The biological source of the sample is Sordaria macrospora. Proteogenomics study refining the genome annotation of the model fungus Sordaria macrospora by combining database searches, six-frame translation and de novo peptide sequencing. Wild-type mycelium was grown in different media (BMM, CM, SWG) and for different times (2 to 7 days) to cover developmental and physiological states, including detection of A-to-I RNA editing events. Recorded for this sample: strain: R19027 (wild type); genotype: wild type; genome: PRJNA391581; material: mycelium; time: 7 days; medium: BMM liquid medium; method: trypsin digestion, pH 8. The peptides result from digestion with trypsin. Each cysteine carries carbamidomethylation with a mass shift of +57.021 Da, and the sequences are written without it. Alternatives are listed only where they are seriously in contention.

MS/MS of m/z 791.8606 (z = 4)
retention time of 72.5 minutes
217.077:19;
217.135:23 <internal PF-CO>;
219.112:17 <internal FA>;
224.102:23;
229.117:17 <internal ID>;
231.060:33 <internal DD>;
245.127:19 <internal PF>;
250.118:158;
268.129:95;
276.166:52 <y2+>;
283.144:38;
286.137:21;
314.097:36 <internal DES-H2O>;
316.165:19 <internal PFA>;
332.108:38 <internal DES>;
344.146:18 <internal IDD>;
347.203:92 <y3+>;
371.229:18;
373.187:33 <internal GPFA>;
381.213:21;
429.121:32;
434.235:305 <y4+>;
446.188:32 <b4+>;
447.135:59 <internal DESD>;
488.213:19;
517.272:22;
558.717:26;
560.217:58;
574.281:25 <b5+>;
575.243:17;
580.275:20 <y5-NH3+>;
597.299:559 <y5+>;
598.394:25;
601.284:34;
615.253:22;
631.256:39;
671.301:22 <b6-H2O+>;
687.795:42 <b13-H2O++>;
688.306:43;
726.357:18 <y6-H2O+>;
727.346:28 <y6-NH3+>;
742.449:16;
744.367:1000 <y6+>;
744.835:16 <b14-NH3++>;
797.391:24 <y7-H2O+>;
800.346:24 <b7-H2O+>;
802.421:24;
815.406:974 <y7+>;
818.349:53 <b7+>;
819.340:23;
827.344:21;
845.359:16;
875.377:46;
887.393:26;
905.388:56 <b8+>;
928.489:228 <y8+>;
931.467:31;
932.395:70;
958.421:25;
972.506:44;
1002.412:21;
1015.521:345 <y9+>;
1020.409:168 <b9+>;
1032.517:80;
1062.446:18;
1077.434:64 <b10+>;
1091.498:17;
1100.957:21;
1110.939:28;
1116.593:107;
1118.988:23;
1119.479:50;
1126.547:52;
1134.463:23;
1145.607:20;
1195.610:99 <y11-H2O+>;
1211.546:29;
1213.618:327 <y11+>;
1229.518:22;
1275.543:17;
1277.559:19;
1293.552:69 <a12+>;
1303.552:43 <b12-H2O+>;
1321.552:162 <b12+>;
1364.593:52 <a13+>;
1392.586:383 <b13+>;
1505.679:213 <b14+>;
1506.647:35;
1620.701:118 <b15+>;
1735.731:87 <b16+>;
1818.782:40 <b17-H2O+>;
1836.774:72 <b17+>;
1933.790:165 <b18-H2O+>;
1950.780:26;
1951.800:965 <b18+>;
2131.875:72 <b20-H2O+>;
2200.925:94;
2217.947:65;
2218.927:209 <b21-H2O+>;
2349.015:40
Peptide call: DSKDKDESDGPFAIDDTDPTSLAFYSATR 99%
Precursor error: +0.9 ppm; Intensity explained: 80%; Backbone bonds with an ion: 21 of 28; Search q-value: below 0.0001; Source protein: Uncharacterized protein (SMACR_07792, A0A8S8ZM22); Protein positions: 292-320; Species: Sordaria macrospora; Order not shown by the fragments: D1-D4, D6-E7, P11-F12, P19-T20, T28-R29